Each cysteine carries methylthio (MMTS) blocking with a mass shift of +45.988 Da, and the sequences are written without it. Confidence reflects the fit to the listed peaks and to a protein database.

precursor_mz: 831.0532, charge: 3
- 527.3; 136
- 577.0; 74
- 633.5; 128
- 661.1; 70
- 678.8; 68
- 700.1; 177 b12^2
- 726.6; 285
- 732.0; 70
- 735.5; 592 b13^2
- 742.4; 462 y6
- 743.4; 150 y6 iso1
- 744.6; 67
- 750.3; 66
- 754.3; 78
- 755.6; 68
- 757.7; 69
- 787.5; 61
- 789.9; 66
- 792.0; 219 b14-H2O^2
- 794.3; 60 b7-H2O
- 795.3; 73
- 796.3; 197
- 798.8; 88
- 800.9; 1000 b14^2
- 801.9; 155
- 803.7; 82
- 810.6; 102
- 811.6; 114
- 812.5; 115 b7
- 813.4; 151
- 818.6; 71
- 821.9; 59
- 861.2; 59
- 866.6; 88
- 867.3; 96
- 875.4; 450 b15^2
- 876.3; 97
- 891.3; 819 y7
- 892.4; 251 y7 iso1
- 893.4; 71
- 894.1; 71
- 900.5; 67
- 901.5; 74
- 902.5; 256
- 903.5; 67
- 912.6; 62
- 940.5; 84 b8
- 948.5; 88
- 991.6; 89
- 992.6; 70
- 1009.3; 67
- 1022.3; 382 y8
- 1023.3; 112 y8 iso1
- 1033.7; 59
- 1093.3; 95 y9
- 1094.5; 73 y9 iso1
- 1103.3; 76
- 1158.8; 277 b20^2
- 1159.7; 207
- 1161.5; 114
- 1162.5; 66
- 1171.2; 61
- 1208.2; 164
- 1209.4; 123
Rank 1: SHFTPEIQETLDAMCPDELLR
Confidence: fairly high, 90%
Error: +6.0 ppm
Share of listed intensity explained: 54%
Backbone bonds with an ion: 7 of 20
Protein's organism: Bemisia tabaci
Precursor neutral mass: 2490.138 Da

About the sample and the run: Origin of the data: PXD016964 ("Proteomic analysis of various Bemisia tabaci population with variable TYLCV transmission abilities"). The sample was sourced from Bemisia tabaci. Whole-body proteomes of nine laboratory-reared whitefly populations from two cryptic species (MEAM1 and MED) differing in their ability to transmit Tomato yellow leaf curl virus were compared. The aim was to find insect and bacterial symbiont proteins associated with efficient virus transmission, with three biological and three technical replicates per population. Sample details: material: whole adult insects; medium: cotton seedlings. Proteolytic enzyme: trypsin. The data come from LTQ Orbitrap Velos. Expect fragment mass errors of up to 0.5 m/z.